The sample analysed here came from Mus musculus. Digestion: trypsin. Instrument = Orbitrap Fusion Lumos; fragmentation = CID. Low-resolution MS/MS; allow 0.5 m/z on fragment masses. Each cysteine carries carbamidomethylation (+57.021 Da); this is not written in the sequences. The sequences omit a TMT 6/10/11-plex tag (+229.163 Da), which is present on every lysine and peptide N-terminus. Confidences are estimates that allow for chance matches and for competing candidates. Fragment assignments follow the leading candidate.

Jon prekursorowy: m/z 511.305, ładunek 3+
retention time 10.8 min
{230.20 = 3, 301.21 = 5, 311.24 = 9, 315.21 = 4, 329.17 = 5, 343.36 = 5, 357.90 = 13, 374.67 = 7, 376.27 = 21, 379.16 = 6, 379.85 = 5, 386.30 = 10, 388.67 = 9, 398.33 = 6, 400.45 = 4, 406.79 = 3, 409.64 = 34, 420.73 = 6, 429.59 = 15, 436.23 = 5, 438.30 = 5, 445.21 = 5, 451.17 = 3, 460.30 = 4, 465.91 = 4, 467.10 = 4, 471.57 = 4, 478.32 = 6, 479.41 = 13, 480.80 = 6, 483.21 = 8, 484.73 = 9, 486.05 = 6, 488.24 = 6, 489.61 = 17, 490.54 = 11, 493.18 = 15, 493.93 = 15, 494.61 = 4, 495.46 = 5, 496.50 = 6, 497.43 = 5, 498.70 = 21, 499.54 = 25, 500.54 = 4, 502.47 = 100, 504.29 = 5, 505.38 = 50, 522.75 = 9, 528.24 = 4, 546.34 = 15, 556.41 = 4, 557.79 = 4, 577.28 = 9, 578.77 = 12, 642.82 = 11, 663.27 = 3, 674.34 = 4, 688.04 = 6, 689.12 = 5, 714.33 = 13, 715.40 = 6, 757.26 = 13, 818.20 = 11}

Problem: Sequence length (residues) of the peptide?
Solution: Residues: 10.

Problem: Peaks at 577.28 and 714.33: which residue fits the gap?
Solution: The gap is 137.05, which matches histidine (H), residue mass 137.06.

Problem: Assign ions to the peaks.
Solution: 376.27 -> y1 +K, 546.34 -> y3 +GL, 674.34 -> y4 +Q, 409.64 -> y6^2 +GS, 478.32 -> y7^2 +H, 301.21 -> b1 +A, 577.28 -> b3 +IY, 714.33 -> b4 +H, 357.90 -> b4^2, 429.59 -> b6^2 +GS, 493.93 -> b7^2 +Q, 522.75 -> b8^2 +G, 578.77 -> b9^2 +L, 484.73 -> b7-18^2, 386.30 -> a2 or b5^2, 505.38 -> p-18^3, 715.40 -> b4 iso1

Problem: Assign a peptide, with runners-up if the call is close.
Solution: AIYHGSQGLK
Confidence: 0.99

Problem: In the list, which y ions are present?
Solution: y1, y3, y4, y6 and y7.

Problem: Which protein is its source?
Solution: Glycine dehydrogenase (decarboxylating), mitochondrial (Gldc, Q91W43), residues 401 to 410.

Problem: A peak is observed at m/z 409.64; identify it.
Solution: Peak m/z 409.64 -> y6^2: the last 6 residues (GSQGLK), charge 2+.

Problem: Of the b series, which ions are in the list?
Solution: b1, b3, b4, b6, b7, b8 and b9.